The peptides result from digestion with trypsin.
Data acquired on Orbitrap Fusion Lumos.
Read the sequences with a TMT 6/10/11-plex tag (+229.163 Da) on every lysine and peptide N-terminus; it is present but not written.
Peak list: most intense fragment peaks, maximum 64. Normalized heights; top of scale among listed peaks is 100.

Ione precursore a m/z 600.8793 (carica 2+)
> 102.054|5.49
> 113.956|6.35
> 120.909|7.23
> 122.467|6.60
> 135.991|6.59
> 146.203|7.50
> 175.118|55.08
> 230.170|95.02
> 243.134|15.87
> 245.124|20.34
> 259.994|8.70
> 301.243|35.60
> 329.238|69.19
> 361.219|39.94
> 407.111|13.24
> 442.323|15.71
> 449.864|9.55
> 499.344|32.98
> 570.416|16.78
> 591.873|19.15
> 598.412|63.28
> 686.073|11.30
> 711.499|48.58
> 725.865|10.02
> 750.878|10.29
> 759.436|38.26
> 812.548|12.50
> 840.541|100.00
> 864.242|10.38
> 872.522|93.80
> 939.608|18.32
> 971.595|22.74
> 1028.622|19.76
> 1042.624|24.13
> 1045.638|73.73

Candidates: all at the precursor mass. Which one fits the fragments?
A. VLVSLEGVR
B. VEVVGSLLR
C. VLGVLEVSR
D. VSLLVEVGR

Answer C: VLGVLEVSR. Counting the matched b and y ions gives 5 for A, 3 for B, 11 for C and 3 for D.

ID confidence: 0.99
Fragment assignments: 102.054 (immonium E); 175.118 (y1); 230.170 (cleaved tag); 243.134 (internal-LE); 245.124 (y2-NH3); 301.243 (a1); 329.238 (b1); 361.219 (y3); 442.323 (b2); 499.344 (b3); 570.416 (a4); 591.873 (precursor-H2O^2); 598.412 (b4); 711.499 (b5); 759.436 (y7); 812.548 (a6); 840.541 (b6); 872.522 (y8); 939.608 (b7)